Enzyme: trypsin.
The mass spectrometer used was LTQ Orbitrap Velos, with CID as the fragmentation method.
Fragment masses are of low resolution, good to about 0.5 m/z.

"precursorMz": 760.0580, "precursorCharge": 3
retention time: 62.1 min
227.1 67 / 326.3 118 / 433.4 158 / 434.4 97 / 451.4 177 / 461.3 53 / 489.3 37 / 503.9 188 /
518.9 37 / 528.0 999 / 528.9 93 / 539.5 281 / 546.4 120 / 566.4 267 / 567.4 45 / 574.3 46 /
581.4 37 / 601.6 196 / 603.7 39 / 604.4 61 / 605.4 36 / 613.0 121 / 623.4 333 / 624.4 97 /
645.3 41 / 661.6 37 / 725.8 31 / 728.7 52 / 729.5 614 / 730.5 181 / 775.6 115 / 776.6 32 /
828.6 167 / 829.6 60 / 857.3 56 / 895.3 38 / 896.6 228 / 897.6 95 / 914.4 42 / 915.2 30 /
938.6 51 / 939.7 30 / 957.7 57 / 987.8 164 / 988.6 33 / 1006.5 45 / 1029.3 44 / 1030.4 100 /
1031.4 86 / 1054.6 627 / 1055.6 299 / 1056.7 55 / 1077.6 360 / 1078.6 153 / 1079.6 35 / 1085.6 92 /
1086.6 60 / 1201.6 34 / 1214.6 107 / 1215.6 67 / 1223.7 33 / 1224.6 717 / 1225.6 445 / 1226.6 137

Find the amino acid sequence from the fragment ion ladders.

The neutral mass calculated from the precursor m/z 760.0580 and charge 3+ is 2277.152 Da.

y ions: C-terminus first, starting mass water plus a proton (19.018):
y1 451.4: +432.4 = K(+304.21)
y2 566.4: +115.0 = D
y3 729.5: +163.1 = Y
y4 828.6: +99.1 = V
y5 957.7: +129.1 = E
y6 1054.6: +96.9 = P
y7 1201.6: +147.0 = F
The whole peptide (MH+) lies 1076.6 above the last y ion, matching an unassigned stretch

b-ion series, N-terminus onward, starting at 1.007 (a proton):
b1 433.4: +432.4 = Q with the terminal +304.21
b2 546.4: +113.0 = L/I
b 1006.5: +460.1 = an unassigned stretch
b 1077.6: +71.1 = A
b 1224.6: +147.0 = F

The steps fix [iTRAQ8plex]-QL(460.1 Da)AFPEVYDK[iTRAQ8plex], where a mass stands for residues that they leave open. Any L could be I.

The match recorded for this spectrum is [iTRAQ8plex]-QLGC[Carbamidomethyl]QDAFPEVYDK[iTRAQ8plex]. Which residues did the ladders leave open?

GC[Carbamidomethyl]QD weighs 460.138, for the gap of 460.1.
Calculated mass 2277.156 Da; observed 2277.152 Da.

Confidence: confident, 99%
Identified fragments:
- 528.0: y6^2+
- 1224.6: b8
- 1054.6: y6
- 729.5: y3
- 1225.6: b8 isotope
- 1077.6: b7
- 1055.6: y6 isotope
- 539.5: b7^2+
- 566.4: y2
- 601.6: y7^2+
- 503.9: b6^2+
- 730.5: y3 isotope
- 451.4: y1
- 828.6: y4
- 433.4: b1
- 1078.6: b7 isotope
- 613.0: b8^2+
- 546.4: b2
- 775.6: b11^2+
- 957.7: y5
- 1006.5: b6
- 567.4: y2 isotope
- 661.6: b9^2+
- 1201.6: y7